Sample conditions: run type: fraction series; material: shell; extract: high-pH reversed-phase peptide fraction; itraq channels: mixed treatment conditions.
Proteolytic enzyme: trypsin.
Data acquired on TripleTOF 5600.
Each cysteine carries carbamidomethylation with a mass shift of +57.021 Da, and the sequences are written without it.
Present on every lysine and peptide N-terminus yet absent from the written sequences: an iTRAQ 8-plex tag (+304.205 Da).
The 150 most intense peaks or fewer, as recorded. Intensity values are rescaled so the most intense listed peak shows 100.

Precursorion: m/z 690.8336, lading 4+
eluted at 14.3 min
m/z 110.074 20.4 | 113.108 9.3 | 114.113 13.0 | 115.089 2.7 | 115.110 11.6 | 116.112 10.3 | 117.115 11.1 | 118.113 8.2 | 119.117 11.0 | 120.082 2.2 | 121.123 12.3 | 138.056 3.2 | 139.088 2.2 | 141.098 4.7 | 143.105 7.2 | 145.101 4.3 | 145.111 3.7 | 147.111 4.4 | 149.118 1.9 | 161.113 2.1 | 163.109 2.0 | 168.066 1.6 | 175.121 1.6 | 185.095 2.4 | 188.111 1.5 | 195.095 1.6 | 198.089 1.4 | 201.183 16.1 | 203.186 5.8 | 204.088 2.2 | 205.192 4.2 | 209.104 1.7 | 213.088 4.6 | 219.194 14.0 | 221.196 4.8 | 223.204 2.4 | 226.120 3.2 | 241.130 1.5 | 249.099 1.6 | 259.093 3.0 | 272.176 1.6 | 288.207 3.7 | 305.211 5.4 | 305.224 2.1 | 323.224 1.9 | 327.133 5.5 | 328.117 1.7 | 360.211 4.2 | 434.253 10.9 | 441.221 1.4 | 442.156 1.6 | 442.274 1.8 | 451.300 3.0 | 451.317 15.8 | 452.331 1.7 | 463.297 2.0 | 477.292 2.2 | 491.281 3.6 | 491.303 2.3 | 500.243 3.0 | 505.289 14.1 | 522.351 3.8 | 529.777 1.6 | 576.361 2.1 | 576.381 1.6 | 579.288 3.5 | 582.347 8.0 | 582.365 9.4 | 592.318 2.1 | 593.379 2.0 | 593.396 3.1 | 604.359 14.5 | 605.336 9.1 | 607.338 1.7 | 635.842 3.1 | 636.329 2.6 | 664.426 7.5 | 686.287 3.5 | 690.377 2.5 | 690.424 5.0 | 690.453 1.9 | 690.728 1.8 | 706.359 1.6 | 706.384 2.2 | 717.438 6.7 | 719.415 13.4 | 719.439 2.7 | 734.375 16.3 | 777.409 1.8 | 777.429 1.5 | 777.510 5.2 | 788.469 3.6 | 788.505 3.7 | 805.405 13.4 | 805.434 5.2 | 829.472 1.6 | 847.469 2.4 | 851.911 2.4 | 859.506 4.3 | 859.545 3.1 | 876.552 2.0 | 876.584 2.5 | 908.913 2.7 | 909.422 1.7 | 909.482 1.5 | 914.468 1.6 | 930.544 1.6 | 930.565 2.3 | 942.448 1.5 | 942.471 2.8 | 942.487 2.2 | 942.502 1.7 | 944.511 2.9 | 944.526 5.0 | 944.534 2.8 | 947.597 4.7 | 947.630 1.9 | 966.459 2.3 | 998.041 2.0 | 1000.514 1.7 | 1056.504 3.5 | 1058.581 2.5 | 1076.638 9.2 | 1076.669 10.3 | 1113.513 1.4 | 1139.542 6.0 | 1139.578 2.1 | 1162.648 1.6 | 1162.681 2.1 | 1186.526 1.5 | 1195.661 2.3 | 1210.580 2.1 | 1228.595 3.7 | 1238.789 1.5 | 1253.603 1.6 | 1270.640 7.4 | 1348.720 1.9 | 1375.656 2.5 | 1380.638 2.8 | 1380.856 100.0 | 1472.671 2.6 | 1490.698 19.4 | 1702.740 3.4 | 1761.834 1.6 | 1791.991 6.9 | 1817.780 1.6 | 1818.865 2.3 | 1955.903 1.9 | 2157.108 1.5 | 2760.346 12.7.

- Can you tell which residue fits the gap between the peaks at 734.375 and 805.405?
  A difference of 71.030 is observed; it matches alanine (A), residue mass 71.037.

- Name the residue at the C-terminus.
  K, that is, lysine.

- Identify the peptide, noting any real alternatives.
  #1 WNEAHGGTAFDPDNPQHMK, 99%

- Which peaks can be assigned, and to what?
  y1 = 451.317 | y2 = 582.365 | y3 = 719.415 | y3^2+ = 360.211 | y4 = 847.469 | y5 = 944.526 | y6 = 1058.581 | y8 = 1270.640 | y8^2+ = 635.842 | y13 = 1761.834 | y14 = 1818.865 | y15 = 1955.903 | b1 = 491.281 | b2 = 605.336 | b3 = 734.375 | b4 = 805.405 | b5 = 942.471 | b6^2+ = 500.243 | b7 = 1056.504 | b8^2+ = 579.288 | b9 = 1228.595 | b10 = 1375.656 | b11 = 1490.698 | b13 = 1702.740 | b14^2+ = 908.913 | y8-NH3 = 1253.603 | b8-H2O = 1139.542 | b9-H2O = 1210.580 | b11-H2O = 1472.671 | a1 = 463.297 | a3 = 706.384 | precursor = 2760.346 | int DPDN = 442.156 | imm. H = 110.074 | whole tag = 305.211 | tag reporter = 113.108 | tag reporter = 114.113 | tag reporter = 115.110 | tag reporter = 116.112 | tag reporter = 117.115 | tag reporter = 118.113 | tag reporter = 119.117 | tag reporter = 121.123 | b14^2+ iso1 = 909.422
Probably co-isolated: EAVIAAAK [z=2] - b2 = 505.289 | y2 = 522.351 | b3 = 604.359 | y4 = 664.426 | b4 = 717.438 | y5 = 777.510 | y6 = 876.584